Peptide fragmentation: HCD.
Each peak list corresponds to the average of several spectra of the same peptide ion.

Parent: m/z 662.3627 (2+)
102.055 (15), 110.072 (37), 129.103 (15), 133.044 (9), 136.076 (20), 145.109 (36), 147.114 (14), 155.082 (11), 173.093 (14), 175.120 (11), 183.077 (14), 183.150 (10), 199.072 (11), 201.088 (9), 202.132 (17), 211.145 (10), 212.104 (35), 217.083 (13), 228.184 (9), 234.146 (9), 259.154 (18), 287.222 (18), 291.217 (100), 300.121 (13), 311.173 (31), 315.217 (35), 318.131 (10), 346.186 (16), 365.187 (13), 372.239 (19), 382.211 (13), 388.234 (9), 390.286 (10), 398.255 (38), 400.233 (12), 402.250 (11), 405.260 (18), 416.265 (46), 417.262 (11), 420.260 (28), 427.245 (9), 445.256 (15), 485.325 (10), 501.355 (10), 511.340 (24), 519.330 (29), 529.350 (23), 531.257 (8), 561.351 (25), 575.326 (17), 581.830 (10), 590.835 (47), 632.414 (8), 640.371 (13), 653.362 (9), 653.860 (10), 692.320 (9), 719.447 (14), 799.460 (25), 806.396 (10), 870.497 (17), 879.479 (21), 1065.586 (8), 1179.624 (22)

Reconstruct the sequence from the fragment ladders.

Neutral precursor mass: 1322.711 Da, from m/z 662.3627 at charge 2+.

y ions in order from the C-terminus, measured from water plus a proton (19.018):
y1 291.217: +272.199 = K(+144.10)
y2 420.260: +129.043 = E
y3 519.330: +99.070 = V
y4 632.414: +113.084 = L/I
y5 719.447: +87.033 = S
y 879.479: +160.032 = a gap that fits C + G (order open)
y 1065.586: +186.107 = a gap that fits S + V (order open)
The whole peptide (MH+) lies 258.13 above the last y ion, matching N with the terminal +144.10

b series from the N-terminal end, starting value H+ (1.007):
b1 259.154: +258.147 = N with the terminal +144.10
b2 346.186: +87.032 = S
b3 445.256: +99.070 = V
b 692.320: +247.064 = a stretch of undetermined residues

Combined: [iTRAQ4plex]-NSV<160.032>SLVEK[iTRAQ4plex]. These steps give only the mass of each gap. L is written for L/I.

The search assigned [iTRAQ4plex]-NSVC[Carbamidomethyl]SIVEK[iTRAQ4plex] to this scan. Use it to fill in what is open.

C[Carbamidomethyl] accounts for the 160.032 gap (calc. 160.031).
Peptide mass: 1322.711 Da (calculated).

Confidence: 99%
Fragment assignments: y1 at 291.22, y2 at 420.26, y3 at 519.33, y4 at 632.41, y5 at 719.45, y6 at 879.48, y8 at 1065.59, b1 at 259.15, b2 at 346.19, b3 at 445.26, b5 at 692.32, y2-18 at 402.25, b3-18 at 427.25, a3 at 417.26, precursor-18^2 at 653.36, precursor-17^2 at 653.86, Imm-E at 102.06, Imm-C(cam) at 133.04, cleaved tag at 145.11